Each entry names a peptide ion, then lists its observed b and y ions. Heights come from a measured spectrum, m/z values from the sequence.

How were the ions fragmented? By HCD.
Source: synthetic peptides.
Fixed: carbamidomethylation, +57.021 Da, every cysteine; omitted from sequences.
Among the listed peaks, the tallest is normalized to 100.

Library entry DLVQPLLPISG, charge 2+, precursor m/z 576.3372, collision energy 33
163.071	100	y2+
229.118	62	b2+
276.155	5	y3+
328.187	34	b3+
373.208	80	y4+
456.245	13	b4+
486.292	12	y5+
553.298	7	b5+
666.382	23	b6+
696.429	13	y7+
779.466	50	b7+
876.519	6	b8+

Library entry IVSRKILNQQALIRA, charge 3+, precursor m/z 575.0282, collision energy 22
213.160	35	b2+
246.156	14	y2+
359.240	26	y3+
400.243	13	y7++
405.782	15	b7++
457.264	12	y8++
462.803	23	b8++
472.324	44	y4+
513.806	12	y9++
526.832	49	b9++
543.361	100	y5+
590.862	64	b10++
626.380	28	b11++
634.396	6	y11++
671.420	70	y6+
682.922	14	b12++
697.472	10	b6+
739.464	15	b13++
755.962	44	y13++
799.478	23	y7+
805.497	13	y14++
810.556	9	b7+
913.521	8	y8+
924.599	8	b8+

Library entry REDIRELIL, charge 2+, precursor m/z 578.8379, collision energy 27
132.102	4	y1+
245.186	7	y2+
286.151	5	b2+
335.685	7	b5++
400.206	15	b6++
401.178	100	b3+
456.749	26	b7++
513.291	55	b8++
514.262	3	b4+
643.414	4	y5+
670.363	1	b5+
756.498	83	y6+
871.525	5	y7+
1000.567	5	y8+

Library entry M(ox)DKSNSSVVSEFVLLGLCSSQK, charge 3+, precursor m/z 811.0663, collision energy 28
147.113	8	y1+
275.171	3	y2+
362.203	7	y3+
433.190	5	b8++
446.731	3	y8++
449.235	12	y4+
482.724	11	b9++
526.240	3	b10++
590.761	14	b11++
609.266	15	y5+
664.295	28	b12++
713.830	24	b13++
722.350	17	y6+
770.372	13	b14++
779.372	100	y7+
826.914	4	b15++
865.372	8	b8+
892.456	33	y8+
964.440	12	b9+
1005.540	26	y9+
1104.608	10	y10+
1180.515	8	b11+
1251.677	5	y11+

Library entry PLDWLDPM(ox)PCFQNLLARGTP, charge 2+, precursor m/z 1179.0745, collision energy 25
211.144	12	b2+
326.171	38	b3+
430.241	10	y4+
501.278	16	y5+
512.250	22	b4+
614.362	11	y6+
625.334	25	b5+
740.361	100	b6+
984.450	12	b8+
1116.616	5	y10+
1121.543	6	b19++
1373.699	22	y12+
1617.788	28	y14+
1732.815	6	y15+

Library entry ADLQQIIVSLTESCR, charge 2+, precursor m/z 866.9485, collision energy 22
175.119	3	y1+
187.071	1	b2+
300.155	6	b3+
335.150	5	y2+
422.182	17	y3+
428.214	16	b4+
551.224	17	y4+
556.273	28	b5+
652.272	32	y5+
653.345	2	y11++
669.357	61	b6+
717.375	13	y12++
765.356	22	y6+
773.917	7	y13++
782.441	41	b7+
852.388	100	y7+
881.509	45	b8+
951.456	74	y8+
968.541	10	b9+
1064.541	92	y9+
1081.625	4	b10+
1177.625	29	y10+
1182.673	5	b11+
1305.683	22	y11+
1311.715	1	b12+
1398.747	1	b13+
1433.742	1	y12+
1558.778	1	b14+